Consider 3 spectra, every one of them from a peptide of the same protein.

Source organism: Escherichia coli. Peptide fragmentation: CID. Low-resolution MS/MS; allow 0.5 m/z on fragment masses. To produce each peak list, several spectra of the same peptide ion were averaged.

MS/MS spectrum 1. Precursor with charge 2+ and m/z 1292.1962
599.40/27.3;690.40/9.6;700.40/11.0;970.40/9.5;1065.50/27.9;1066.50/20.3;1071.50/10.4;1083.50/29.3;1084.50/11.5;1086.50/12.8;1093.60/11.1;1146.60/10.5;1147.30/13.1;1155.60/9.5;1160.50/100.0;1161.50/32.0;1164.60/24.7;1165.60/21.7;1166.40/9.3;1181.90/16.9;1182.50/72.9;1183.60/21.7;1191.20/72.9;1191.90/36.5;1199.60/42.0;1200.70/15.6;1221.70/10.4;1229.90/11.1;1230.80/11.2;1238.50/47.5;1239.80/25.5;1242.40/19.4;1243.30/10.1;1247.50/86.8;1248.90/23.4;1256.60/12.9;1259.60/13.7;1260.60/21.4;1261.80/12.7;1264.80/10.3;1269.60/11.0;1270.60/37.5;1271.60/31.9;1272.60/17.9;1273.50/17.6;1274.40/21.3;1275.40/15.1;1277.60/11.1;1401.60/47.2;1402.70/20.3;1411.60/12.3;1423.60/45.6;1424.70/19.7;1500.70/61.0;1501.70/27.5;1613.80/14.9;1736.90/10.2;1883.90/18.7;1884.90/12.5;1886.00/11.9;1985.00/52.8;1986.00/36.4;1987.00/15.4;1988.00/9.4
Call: MAPALLTGNTIVIKPSEFTPNNAIA
Estimated confidence: secure
Close rivals: none close
Ions assigned: 700.40: y7, 970.40: b10, 1065.50: b11-H2O, 1083.50: b11, 1084.50: b11 13C, 1155.60: b22++, 1160.50: y11, 1161.50: y11 13C, 1164.60: b12-H2O, 1165.60: b12-H2O 13C, 1182.50: b12, 1183.60: b12 13C, 1191.20: y23++ or b23++, 1247.50: b24++, 1277.60: b13-H2O, 1401.60: y13, 1402.70: y13 13C, 1423.60: b14, 1424.70: b14 13C, 1500.70: y14, 1501.70: y14 13C, 1613.80: y15, 1736.90: b17, 1883.90: b18, 1884.90: b18 13C, 1985.00: b19, 1986.00: b19 13C, 1987.00: y19, 1988.00: y19 13C

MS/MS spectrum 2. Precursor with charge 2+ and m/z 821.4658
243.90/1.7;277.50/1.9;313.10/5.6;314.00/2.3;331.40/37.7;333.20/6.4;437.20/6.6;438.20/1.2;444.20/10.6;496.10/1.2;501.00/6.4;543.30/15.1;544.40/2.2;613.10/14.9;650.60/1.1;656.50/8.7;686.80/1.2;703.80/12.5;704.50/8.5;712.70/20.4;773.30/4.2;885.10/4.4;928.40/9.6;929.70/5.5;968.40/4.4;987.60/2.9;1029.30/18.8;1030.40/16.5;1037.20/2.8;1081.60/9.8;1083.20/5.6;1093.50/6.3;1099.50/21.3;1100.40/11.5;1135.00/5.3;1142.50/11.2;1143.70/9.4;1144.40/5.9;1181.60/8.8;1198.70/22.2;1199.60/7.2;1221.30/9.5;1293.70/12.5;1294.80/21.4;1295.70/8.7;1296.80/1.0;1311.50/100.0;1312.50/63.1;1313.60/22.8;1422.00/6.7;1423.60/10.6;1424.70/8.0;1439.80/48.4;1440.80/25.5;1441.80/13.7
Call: M[+15.9949]APALLTGNTIVIKPS
Estimated confidence: secure
Close rivals: none close
Ions assigned: 313.10: y3-H2O, 331.40: y3, 444.20: y4, 543.30: y5, 544.40: y5 13C, 613.10: b6, 656.50: y6, 712.70: y14++, 885.10: b9, 928.40: y9, 968.40: b10-H2O, 1029.30: y10, 1081.60: b11-H2O, 1099.50: b11, 1100.40: b11 13C, 1142.50: y11, 1143.70: y11 13C, 1181.60: b12-NH3, 1198.70: b12, 1199.60: b12 13C, 1293.70: b13-H2O, 1311.50: b13, 1312.50: b13 13C, 1423.60: y14, 1424.70: y14 13C, 1439.80: b14, 1440.80: b14 13C

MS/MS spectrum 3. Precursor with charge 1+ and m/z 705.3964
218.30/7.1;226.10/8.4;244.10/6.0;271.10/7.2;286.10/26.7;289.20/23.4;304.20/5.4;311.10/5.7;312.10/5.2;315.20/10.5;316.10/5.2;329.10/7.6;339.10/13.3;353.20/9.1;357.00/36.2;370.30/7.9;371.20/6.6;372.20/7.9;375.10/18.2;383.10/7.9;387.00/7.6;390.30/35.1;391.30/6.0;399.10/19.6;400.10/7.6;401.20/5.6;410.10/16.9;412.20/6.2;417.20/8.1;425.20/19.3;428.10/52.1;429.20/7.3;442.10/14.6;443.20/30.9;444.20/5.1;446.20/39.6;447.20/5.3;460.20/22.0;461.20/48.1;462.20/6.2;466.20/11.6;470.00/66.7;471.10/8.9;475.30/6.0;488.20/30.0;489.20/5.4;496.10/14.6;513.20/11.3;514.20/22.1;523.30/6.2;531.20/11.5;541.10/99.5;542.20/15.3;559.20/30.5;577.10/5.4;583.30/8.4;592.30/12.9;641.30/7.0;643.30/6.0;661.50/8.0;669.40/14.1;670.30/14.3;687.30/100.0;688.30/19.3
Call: IMATAAK
Estimated confidence: secure
Close rivals: none close
Ions assigned: 289.20: y3, 390.30: y4, 391.30: y4 13C, 399.10: b4-H2O, 417.20: b4, 443.20: y5-H2O, 444.20: y5-H2O 13C, 460.20: a5, 461.20: y5, 462.20: y5 13C, 488.20: b5, 489.20: b5 13C, 541.10: b6-H2O, 542.20: b6-H2O 13C, 559.20: b6, 592.30: y6, 687.30: p-H2O

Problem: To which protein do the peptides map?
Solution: Lactaldehyde dehydrogenase (aldA, P25553).

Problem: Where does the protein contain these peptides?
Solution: MAPALLTGNTIVIKPS (163-178), MAPALLTGNTIVIKPSEFTPNNAIA (163-187), IMATAAK (237-243).

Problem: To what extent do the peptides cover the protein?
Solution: 32 of the 479 residues, or 7%.